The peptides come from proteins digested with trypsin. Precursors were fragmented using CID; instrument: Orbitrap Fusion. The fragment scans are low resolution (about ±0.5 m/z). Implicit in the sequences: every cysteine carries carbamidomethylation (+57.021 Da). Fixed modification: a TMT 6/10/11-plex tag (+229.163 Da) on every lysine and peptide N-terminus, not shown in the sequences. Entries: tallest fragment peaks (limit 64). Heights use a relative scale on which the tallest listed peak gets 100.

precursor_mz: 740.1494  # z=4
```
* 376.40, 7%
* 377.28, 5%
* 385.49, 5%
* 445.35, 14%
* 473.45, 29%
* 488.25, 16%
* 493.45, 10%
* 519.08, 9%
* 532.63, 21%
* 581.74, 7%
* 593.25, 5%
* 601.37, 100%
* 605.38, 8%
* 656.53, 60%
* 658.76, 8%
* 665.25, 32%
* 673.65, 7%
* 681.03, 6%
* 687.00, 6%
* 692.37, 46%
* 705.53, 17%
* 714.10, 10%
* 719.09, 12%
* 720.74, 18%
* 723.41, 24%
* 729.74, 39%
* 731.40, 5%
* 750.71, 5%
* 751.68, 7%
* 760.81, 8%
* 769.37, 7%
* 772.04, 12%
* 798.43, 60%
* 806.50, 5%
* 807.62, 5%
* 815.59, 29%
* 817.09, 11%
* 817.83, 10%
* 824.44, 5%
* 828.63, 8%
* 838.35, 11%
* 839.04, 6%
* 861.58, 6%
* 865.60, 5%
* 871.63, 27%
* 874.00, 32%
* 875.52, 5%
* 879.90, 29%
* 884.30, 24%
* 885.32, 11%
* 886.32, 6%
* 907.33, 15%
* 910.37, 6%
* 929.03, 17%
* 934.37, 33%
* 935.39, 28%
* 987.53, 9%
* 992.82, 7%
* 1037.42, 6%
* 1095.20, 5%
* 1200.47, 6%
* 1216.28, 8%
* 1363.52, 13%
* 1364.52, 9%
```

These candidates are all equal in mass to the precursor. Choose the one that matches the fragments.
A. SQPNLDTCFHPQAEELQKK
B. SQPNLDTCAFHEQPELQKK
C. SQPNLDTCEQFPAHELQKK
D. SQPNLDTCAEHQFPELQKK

Candidate B, SQPNLDTCAFHEQPELQKK. Matched fragment ions of the b and y series: 17 for A, 30 for B, 18 for C and 23 for D.

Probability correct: 99%
Marked peaks: 376.40: y1, 445.35: b2, 493.45: b7^2, 532.63: y9^3, 601.37: y6^2, 656.53: b4, 665.25: y7^2, 692.37: y13^3, 729.74: y8^2, 750.71: b11^2, 769.37: b5, 798.43: y9^2, 815.59: b12^2, 861.58: y3, 871.63: y10^2, 879.90: b13^2, 884.30: b6, 885.32: b6 13C, 907.33: y11^2, 987.53: y12^2, 1037.42: y13^2, 1095.20: y14^2, 1363.52: b10, 1364.52: b10 13C